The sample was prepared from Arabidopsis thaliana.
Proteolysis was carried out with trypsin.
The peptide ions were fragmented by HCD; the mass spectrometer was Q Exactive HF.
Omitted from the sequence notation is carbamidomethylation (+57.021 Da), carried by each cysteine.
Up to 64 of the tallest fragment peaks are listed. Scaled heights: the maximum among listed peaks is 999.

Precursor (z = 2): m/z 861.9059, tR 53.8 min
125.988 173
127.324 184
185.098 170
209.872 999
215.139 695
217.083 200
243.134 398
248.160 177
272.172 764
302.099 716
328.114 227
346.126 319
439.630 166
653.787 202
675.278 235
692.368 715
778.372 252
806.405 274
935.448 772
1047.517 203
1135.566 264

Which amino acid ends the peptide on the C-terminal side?
K, lysine.

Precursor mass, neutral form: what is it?
That works out to 1721.797 Da: (m/z − 1.00728) × 2.

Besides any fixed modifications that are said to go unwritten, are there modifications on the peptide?
Yes, as follows: oxidation on M12.

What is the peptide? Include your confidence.
LESEESIENPSM(ox)ITK
Assignment confidence: very high, 99%

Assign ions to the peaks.
| m/z | ion |
|---|---|
| 935.448 | y8 |
| 692.368 | y6 |
| 215.139 | a2 |
| 243.134 | b2 |
| 346.126 | int ESE |
| 806.405 | y7 |
| 1135.566 | y10 |
| 675.278 | b6 |
| 328.114 | int ESE-H2O |
| 217.083 | int ES |
| 248.160 | y2 |

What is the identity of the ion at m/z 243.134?
The ion observed at m/z 243.134 is b2. It represents the first 2 residues (LE), charge 1+.

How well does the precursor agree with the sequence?
m/z calculated: 861.9087. Resulting error: -3.3 ppm.

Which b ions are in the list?
b2 and b6.

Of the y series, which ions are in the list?
y2, y6, y7, y8 and y10.